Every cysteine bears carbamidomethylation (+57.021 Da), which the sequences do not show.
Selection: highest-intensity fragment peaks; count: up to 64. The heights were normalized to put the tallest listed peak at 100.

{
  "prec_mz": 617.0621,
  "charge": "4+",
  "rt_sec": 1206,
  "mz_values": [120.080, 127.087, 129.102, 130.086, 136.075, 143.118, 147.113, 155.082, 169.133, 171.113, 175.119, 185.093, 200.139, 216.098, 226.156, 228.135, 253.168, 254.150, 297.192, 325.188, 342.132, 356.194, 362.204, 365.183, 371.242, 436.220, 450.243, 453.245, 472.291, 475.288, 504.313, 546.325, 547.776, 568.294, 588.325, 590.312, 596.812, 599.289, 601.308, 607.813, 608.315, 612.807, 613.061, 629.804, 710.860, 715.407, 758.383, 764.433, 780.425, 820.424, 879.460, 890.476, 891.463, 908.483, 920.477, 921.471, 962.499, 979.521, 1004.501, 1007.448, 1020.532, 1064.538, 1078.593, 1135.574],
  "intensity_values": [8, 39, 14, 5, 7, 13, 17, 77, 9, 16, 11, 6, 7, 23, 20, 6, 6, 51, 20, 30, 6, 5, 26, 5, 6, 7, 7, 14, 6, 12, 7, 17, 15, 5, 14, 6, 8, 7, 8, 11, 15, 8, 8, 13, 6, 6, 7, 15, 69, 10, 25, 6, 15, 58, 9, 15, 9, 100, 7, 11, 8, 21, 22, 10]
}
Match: LRPHLM(ox)SQDIPEDW(ox)DKTPVR (confidence 20%); or LRPHLM(ox)SQDIP(ox)EDWDKTPVR (confidence 15%)
Measured neutral mass: 2464.219 Da
Annotated peaks under the best match: b2-NH3++ (127.087), y1 (175.119), y4-NH3++ (228.135), b2-NH3 (253.168), int(PED) (342.132), y3 (371.242), y7-H2O++ (450.243), y4 (472.291), b4 (504.313), b9++ (547.776), precursor-NH3++++ (612.807), precursor-NH3++++ 13C (613.061), y10++ (629.804), y6 (715.407), b6 (764.433), b8-NH3 (962.499), b8 (979.521)

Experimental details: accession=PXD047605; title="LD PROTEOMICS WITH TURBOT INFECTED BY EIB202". Source species: Scophthalmus maximus. Recorded for this sample: material: liver lipid droplets; time: 48 hours post-injection; treatment: PBS injection (control). The protease used was trypsin. Fragmentation was carried out by HCD, with Q Exactive HF as the instrument.